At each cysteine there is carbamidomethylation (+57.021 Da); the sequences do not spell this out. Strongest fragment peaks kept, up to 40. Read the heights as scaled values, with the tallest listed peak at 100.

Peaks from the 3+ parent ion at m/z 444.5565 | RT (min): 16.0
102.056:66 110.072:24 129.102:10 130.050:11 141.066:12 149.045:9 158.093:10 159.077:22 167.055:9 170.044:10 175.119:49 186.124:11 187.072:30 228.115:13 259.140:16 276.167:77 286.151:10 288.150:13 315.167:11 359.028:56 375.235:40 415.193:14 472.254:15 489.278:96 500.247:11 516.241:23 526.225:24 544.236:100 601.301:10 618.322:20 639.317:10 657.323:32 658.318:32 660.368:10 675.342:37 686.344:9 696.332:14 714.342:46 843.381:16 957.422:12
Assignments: y(1) +R at 175.12, y(2) +T at 276.17, y(3) +V at 375.24, y(4) +N at 489.28, y(5) +E at 618.32, y(6) +G at 675.34, b(2) +ER at 286.15, b(3) +E at 415.19, b(4) +E at 544.24, b(5) +L at 657.32, b(6) +G at 714.34, b(7) +E at 843.38, b(8) +N at 957.42, y(1)-NH3 at 158.09, y(2)-NH3 at 259.14, y(4)-NH3 at 472.25, y(6)-NH3 at 658.32, b(4)-H2O at 526.23, b(6)-H2O at 696.33, a(1) at 102.06, a(4) at 516.24, a(6) at 686.34, internal-GE-CO at 159.08, internal-GE at 187.07, internal-NVT at 315.17
Assignment: EREELGENVTR [near certain, 99%]
Formula: C53H90N18O22; Precursor mass error: -0.0 ppm; Share of listed intensity explained: 79%; Backbone bonds with an ion: 9 of 10; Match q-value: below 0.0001; From protein: Uncharacterized protein (MXAN_3695, Q1D641); Location: 15-25; Protein's organism: Myxococcus xanthus; Observed mass: 1330.648 Da; Residues the ladder does not order: E1-R2

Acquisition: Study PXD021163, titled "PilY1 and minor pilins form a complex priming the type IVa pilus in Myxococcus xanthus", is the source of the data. Species sampled: Myxococcus xanthus DK 1622. Sample details: strain: DK1622 derivative. Proteins were proteolysed with trypsin. These spectra were measured on Q Exactive.